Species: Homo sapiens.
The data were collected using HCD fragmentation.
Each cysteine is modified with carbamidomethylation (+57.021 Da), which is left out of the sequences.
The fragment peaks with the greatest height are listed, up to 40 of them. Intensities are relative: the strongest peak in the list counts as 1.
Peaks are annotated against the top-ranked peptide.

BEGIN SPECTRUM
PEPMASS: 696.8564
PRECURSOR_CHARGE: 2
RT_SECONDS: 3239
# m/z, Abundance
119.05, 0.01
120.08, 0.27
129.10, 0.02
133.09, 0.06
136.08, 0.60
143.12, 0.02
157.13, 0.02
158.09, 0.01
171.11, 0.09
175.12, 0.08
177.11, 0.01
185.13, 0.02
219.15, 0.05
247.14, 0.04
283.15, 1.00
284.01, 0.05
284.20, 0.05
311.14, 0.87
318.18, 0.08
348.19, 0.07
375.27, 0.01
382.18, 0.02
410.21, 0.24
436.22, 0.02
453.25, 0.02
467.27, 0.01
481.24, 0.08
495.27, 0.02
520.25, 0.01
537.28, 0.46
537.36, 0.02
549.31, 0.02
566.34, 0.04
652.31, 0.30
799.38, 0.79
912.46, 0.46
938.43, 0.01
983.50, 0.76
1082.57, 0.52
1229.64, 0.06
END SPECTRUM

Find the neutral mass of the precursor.
1391.698 Da, i.e. (m/z − 1.00728) × 2.

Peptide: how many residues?
Length: 11 residues.

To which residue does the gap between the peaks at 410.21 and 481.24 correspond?
The two peaks differ by 71.03; this matches alanine (A), residue mass 71.04.

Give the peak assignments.
175.12: y1 +R
537.28: y4 +YQA
652.31: y5 +D
799.38: y6 +F
912.46: y7 +L
983.50: y8 +A
1082.57: y9 +V
1229.64: y10 +F
311.14: b2 +YF
410.21: b3 +V
481.24: b4 +A
158.09: y1-17
520.25: y4-17
283.15: a2
453.25: a4
143.12: internal VA-28
157.13: internal AL-28
171.11: internal VA
185.13: internal AL
219.15: internal FV-28
247.14: internal FV
284.20: internal VAL
318.18: internal FVA
120.08: F immonium
136.08: Y immonium

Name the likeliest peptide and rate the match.
#1 YFVALFDYQAR, probability 99%